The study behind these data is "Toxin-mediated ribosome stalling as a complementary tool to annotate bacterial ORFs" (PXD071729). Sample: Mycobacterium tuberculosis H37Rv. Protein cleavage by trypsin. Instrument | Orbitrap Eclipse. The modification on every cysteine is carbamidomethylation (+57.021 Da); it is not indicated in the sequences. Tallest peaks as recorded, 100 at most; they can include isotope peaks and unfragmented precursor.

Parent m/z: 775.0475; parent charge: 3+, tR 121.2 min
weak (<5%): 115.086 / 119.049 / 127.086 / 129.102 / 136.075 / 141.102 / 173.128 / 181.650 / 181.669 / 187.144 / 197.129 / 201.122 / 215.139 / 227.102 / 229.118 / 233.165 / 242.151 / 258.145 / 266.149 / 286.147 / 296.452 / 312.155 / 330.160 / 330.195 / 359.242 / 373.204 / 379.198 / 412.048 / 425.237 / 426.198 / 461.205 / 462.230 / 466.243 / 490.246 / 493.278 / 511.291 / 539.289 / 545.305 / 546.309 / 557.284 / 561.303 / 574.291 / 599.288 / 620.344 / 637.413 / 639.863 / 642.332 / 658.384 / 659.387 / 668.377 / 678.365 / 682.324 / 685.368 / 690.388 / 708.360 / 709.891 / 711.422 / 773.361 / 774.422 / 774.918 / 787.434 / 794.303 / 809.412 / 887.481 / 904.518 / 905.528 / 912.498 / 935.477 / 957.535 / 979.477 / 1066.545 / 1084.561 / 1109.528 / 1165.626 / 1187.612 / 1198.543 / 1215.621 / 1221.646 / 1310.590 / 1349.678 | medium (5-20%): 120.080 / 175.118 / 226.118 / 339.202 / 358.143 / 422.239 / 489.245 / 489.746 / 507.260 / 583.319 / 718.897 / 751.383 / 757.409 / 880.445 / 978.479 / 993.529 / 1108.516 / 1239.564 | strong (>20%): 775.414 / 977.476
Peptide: LDTLMPQLTAMMPEMIQTMK
Match probability: 0.99
Modifications: none
Bonds covered: 12 of 19
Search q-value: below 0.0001
Organism: Mycobacterium tuberculosis
Measured neutral mass: 2322.121 Da
Marked peaks: y3 +TMK (379.198) | y4 +Q (507.260) | y5 +I (620.344) | y6 +M (751.383) | y8 +PE (977.476) | y8^2 (489.245) | y9 +M (1108.516) | y10 +M (1239.564) | y11 +A (1310.590) | b2 +LD (229.118) | b3 +T (330.160) | b5 +LM (574.291) | b8 +PQL (912.498) | b10 +TA (1084.561) | b11 +M (1215.621) | y1-H2O (129.102) | b3-H2O (312.155) | b4-H2O (425.237) | b10-H2O (1066.545) | a2 (201.122) | a11 (1187.612) | int(PQL) (339.202) | int(MPE) (358.143) | int(DTLM) (461.205) | int(PQLTA) (511.291) | int(PEMIQ) (599.288) | int(PQLTAM) (642.332) | y8^2 M+1 (489.746) | y8^2 M+2 (490.246) | y8 M+1 (978.479) | y8 M+2 (979.477) | y9 M+1 (1109.528)